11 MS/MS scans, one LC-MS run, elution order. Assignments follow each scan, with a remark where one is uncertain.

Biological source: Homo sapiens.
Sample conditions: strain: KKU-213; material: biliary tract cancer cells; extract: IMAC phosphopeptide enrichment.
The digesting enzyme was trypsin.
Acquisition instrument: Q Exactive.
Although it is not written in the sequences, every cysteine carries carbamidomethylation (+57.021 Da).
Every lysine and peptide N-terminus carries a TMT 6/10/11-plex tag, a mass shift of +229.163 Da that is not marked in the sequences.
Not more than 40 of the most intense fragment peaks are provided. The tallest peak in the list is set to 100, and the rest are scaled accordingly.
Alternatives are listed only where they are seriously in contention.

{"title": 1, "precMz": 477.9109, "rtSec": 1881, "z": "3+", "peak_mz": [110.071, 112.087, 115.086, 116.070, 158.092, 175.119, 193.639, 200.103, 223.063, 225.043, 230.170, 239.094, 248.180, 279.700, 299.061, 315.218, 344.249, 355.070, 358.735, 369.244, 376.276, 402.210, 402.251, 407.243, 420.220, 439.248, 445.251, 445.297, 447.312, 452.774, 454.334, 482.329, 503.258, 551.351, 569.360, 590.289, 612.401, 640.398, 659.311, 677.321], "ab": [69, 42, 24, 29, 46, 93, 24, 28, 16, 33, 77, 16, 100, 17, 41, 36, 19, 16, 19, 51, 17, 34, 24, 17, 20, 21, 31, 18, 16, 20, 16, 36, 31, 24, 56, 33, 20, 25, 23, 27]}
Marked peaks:
- 175.12: y1
- 420.22: y4
- 193.64: b1^2
- 158.09: y1-17
- 402.21: y4-18
- 503.26: y5-98
- 590.29: y6-98
- 677.32: y7-98
- 482.33: b2-17
- 569.36: b3-17
- 640.40: b4-17
- 407.24: b6-18^2
- 445.25: prec-98^3
- 112.09: imm. R-17
- 230.17: intact tag
Possible sequences: {"RLSASST(+79.97)GSTR": "40%", "RLSASS(+79.97)TGSTR": "25%", "RLSASSTGST(+79.97)R": "20%", "RLSASSTGS(+79.97)TR": "10%"}
Observed mass: 1430.711 Da

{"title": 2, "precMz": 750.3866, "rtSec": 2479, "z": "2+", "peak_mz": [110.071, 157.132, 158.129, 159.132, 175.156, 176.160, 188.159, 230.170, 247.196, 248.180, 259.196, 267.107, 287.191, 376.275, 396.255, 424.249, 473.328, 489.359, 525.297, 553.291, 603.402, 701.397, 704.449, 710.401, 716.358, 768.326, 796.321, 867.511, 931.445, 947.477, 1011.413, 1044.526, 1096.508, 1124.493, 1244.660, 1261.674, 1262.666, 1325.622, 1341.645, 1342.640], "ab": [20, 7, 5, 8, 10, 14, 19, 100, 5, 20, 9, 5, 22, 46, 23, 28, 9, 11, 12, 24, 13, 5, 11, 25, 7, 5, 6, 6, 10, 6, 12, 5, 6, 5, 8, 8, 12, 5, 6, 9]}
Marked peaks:
- 376.28: y1
- 489.36: y2
- 603.40: y3
- 704.45: y4
- 947.48: y5
- 287.19: b1
- 424.25: b2
- 553.29: b3
- 796.32: b4
- 1011.41: b6
- 1124.49: b7
- 259.20: a1
- 396.26: a2
- 525.30: a3
- 768.33: a4
- 1096.51: a7
- 701.40: prec-98^2
- 267.11: HE internal
- 110.07: imm. H
- 230.17: intact tag
Possible sequences: {"GHEY(+79.97)TNIK": "99%"}
Formula: C58[13C]8H105N14[15N]2O21P; Theoretical neutral mass: 1498.7587 Da; Mass error: -0.0 ppm; Cleavages seen: 7 of 7; Observed mass: 1498.759 Da

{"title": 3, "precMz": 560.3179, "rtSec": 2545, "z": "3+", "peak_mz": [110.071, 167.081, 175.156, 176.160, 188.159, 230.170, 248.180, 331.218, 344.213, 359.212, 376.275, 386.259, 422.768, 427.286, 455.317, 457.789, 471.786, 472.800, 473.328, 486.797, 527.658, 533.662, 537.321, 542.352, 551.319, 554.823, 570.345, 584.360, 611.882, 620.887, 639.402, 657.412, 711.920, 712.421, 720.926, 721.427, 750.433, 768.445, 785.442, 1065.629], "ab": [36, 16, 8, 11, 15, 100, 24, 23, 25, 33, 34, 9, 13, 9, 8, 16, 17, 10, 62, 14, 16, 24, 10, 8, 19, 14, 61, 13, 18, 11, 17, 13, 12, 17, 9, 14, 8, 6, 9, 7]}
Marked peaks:
- 376.28: y1
- 473.33: y2
- 359.21: b1
- 471.79: b4^2
- 455.32: y2-18
- 542.35: y3-98
- 639.40: y4-98
- 768.45: y5-98
- 611.88: y7-98^2
- 554.82: b6-98^2
- 331.22: a1
- 527.66: prec-98^3
- 584.36: PKE internal
- 230.17: intact tag
Possible sequences: {"EPKEPS(+79.97)PK": "99%"}
Formula: C64[13C]12H127N13[15N]3O23P; Theoretical neutral mass: 1677.9311 Da; Mass error: +0.4 ppm; Cleavages seen: 4 of 7; Observed mass: 1677.932 Da

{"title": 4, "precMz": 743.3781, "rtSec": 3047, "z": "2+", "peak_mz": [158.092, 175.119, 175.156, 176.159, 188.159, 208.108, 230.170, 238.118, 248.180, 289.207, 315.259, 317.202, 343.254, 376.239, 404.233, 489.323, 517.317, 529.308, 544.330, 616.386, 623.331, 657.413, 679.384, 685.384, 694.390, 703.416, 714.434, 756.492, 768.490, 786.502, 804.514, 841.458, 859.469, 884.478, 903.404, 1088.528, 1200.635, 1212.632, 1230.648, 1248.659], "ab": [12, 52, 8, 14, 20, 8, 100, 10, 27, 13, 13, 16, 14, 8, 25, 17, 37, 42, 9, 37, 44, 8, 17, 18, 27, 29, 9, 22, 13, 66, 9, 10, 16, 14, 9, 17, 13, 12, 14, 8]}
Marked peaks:
- 175.12: y1
- 529.31: y5
- 317.20: b1
- 404.23: b2
- 517.32: b3
- 616.39: b4
- 703.42: b5
- 158.09: y1-17
- 859.47: b7-98
- 289.21: a1
- 376.24: a2
- 489.32: a3
- 694.39: prec-98^2
- 230.17: intact tag
Possible sequences: {"SSLVSSS(+79.97)PASVR": "85%", "SSLVSS(+79.97)SPASVR": "10%"}
Formula: C56[13C]4H106N16[15N]O24P; Theoretical neutral mass: 1484.7439 Da; Mass error: -1.5 ppm; Cleavages seen: 7 of 11; Observed mass: 1484.742 Da

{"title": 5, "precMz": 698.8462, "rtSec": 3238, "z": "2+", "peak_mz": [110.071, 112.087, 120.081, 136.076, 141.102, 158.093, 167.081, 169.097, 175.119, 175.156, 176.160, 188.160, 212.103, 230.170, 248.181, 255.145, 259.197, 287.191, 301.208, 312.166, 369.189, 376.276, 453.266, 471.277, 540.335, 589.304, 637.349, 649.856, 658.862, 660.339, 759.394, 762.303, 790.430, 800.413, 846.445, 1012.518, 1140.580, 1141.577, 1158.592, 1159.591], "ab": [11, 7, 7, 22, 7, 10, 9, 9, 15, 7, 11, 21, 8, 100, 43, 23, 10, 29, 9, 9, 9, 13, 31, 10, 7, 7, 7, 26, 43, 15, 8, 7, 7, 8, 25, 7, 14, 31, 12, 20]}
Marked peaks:
- 175.12: y1
- 846.45: y8
- 287.19: b1
- 158.09: y1-17
- 255.15: y2-17
- 312.17: y3-17
- 369.19: y4-17
- 1012.52: y10-98
- 453.27: b3-98
- 637.35: b5-98
- 800.41: b6-98
- 259.20: a1
- 649.86: prec-98^2
- 212.10: GGP internal
- 112.09: imm. R-17
- 136.08: imm. Y
- 230.17: intact tag
Possible sequences: {"GPS(+79.97)PSYLGGPR": "95%", "GPSPS(+79.97)YLGGPR": "5%"}
Formula: C56[13C]4H95N15[15N]O20P; Theoretical neutral mass: 1395.6751 Da; Mass error: +2.0 ppm; Cleavages seen: 3 of 10; Observed mass: 1395.678 Da

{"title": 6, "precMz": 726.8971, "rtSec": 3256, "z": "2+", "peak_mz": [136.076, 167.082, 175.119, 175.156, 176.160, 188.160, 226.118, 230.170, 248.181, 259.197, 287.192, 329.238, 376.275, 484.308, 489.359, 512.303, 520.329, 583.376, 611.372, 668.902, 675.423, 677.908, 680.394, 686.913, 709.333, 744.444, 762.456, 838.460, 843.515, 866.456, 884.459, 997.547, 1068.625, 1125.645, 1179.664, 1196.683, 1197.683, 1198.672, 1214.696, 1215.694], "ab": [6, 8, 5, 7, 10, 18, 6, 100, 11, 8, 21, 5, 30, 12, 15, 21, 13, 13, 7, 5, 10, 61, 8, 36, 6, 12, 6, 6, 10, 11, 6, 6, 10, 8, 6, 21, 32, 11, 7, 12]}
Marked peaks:
- 376.28: y1
- 489.36: y2
- 675.42: y4
- 287.19: b1
- 512.30: b3
- 611.37: b4
- 744.44: y5-98
- 843.52: y6-98
- 1068.63: y8-98
- 680.39: b5-98
- 866.46: b7-98
- 259.20: a1
- 484.31: a3
- 583.38: a4
- 677.91: prec-98^2
- 230.17: intact tag
Possible sequences: {"GPQVS(+79.97)GELK": "99%"}
Formula: C55[13C]8H108N13[15N]2O21P; Theoretical neutral mass: 1451.7791 Da; Mass error: +0.4 ppm; Cleavages seen: 6 of 8; Observed mass: 1451.780 Da

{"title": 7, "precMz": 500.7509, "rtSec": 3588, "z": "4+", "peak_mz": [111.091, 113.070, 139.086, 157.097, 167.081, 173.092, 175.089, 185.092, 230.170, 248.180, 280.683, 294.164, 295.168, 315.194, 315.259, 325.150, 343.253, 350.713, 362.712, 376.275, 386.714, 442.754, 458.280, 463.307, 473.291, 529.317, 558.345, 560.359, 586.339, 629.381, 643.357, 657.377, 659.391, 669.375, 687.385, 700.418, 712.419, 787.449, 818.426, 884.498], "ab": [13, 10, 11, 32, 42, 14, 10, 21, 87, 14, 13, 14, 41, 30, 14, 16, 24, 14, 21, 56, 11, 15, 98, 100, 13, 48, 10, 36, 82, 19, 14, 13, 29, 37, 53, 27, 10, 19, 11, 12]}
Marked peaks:
- 376.28: y1
- 463.31: y2
- 560.36: y3
- 280.68: y3^2
- 343.25: b1
- 458.28: b2
- 529.32: b3
- 586.34: b4
- 687.39: b5
- 818.43: b6
- 629.38: y4-98
- 315.19: y4-98^2
- 700.42: y5-98
- 350.71: y5-98^2
- 787.45: y6-98
- 884.50: y7-98
- 442.75: y7-98^2
- 669.38: b5-18
- 315.26: a1
- 558.35: a4
- 659.39: a5
- 157.10: PS-28 internal
- 167.08: PS-18 internal
- 185.09: PS internal
- 230.17: intact tag
Possible sequences: {"IDAGTMAEPSAS(+79.97)PSK": "99%"}
Formula: C76[13C]8H141N18[15N]2O31PS; Theoretical neutral mass: 1998.9739 Da; Mass error: +0.3 ppm; Cleavages seen: 9 of 14; Observed mass: 1998.974 Da

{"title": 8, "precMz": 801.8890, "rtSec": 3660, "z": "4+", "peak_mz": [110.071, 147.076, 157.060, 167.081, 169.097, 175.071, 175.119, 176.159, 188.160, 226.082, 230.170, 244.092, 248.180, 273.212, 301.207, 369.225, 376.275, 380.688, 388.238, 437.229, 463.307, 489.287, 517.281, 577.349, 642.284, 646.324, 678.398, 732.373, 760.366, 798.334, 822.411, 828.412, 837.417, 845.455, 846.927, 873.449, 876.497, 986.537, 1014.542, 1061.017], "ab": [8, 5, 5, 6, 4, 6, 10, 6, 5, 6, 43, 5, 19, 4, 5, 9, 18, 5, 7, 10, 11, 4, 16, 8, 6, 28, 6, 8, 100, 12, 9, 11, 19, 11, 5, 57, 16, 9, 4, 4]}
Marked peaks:
- 376.28: y1
- 463.31: y2
- 577.35: y3
- 678.40: y4
- 876.50: y6
- 301.21: b1
- 388.24: b2
- 517.28: b3
- 646.32: b4
- 760.37: b5
- 873.45: b6
- 986.54: b7
- 837.42: y14-98^2
- 1061.02: y19-98^2
- 273.21: a1
- 489.29: a3
- 732.37: a5
- 845.46: a6
- 147.08: SS-28 internal
- 157.06: SS-18 internal
- 175.07: SS internal
- 226.08: EN-18 internal
- 244.09: EN internal
- 642.28: PSADRD internal
- 230.17: intact tag
Possible sequences: {"ASEENLLSSSSVPSADRDSS(+79.97)PTTNSK": "65%", "ASEENLLSSSSVPS(+79.97)ADRDSSPTTNSK": "15%", "ASEENLLSSSSVPSADRDS(+79.97)SPTTNSK": "15%"}
Observed mass: 3203.527 Da

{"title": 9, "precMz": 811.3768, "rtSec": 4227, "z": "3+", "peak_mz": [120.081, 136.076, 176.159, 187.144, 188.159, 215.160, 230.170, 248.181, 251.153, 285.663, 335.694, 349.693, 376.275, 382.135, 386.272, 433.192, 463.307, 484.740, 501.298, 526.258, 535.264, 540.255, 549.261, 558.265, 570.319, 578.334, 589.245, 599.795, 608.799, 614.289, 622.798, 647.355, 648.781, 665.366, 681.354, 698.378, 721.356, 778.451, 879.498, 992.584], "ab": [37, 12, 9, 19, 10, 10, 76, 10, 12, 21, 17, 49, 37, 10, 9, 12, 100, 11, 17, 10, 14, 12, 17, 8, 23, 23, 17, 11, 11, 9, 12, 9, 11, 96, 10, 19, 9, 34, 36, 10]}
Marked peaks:
- 376.28: y1
- 463.31: y2
- 578.33: y3
- 665.37: y4
- 778.45: y5
- 879.50: y6
- 992.58: y7
- 386.27: b1
- 501.30: b2
- 251.15: b2^2
- 647.36: y4-18
- 285.66: b3-98^2
- 698.38: b4-98
- 349.69: b4-98^2
- 433.19: b5-98^2
- 120.08: imm. F
- 230.17: intact tag
Possible sequences: {"RDS(+79.97)QS(+79.97)SNEFLTISDSK": "80%", "RDS(+79.97)QSS(+79.97)NEFLTISDSK": "15%"}
Observed mass: 2431.109 Da

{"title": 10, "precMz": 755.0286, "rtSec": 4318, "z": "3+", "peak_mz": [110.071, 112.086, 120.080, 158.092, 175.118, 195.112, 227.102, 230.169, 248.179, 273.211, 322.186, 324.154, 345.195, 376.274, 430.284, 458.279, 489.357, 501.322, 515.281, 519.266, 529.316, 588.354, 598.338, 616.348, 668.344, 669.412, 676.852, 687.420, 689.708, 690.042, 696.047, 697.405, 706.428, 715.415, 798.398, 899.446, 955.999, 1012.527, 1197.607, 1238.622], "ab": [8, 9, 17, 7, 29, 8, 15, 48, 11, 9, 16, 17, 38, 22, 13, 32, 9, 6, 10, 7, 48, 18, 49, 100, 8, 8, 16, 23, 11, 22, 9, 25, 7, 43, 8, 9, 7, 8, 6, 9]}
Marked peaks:
- 175.12: y1
- 322.19: y2
- 345.20: b1
- 458.28: b2
- 529.32: b3
- 616.35: b4
- 715.42: b5
- 158.09: y1-17
- 519.27: y4-98
- 598.34: b4-18
- 697.41: b5-18
- 430.28: a2
- 501.32: a3
- 588.35: a4
- 687.42: a5
- 195.11: PP internal
- 227.10: PE internal
- 324.15: PPE internal
- 112.09: imm. R-17
- 120.08: imm. F
- 230.17: intact tag
Possible sequences: {"DLASVPPELTAS(+79.97)RQS(+79.97)FR": "50%", "DLASVPPELT(+79.97)ASRQS(+79.97)FR": "35%", "DLASVPPELT(+79.97)AS(+79.97)RQSFR": "10%"}
Observed mass: 2262.064 Da

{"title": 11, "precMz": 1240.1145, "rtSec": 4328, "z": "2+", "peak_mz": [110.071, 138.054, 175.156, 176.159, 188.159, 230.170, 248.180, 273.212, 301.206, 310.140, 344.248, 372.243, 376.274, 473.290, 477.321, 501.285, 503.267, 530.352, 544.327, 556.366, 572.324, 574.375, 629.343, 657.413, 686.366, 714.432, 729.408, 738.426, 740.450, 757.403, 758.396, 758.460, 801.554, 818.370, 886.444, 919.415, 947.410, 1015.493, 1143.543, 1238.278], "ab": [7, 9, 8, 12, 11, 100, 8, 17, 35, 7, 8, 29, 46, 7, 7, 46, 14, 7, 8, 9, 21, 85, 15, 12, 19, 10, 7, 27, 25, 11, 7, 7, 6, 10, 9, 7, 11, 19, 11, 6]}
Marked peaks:
- 376.27: y1
- 477.32: y2
- 574.38: y3
- 301.21: b1
- 372.24: b2
- 501.29: b3
- 572.32: b4
- 629.34: b5
- 686.37: b6
- 757.40: b7
- 886.44: b8
- 1015.49: b9
- 1143.54: b10
- 556.37: y3-18
- 657.41: y4-98
- 758.46: y5-98
- 273.21: a1
- 344.25: a2
- 473.29: a3
- 544.33: a4
- 729.41: a7
- 230.17: intact tag
Possible sequences: {"AAEAGGAEEQYGFLTT(+79.97)PTK": "98%"}
Formula: C101[13C]8H170N23[15N]2O38P; Theoretical neutral mass: 2478.2085 Da; Mass error: +2.4 ppm; Cleavages seen: 13 of 18; Observed mass: 2478.214 Da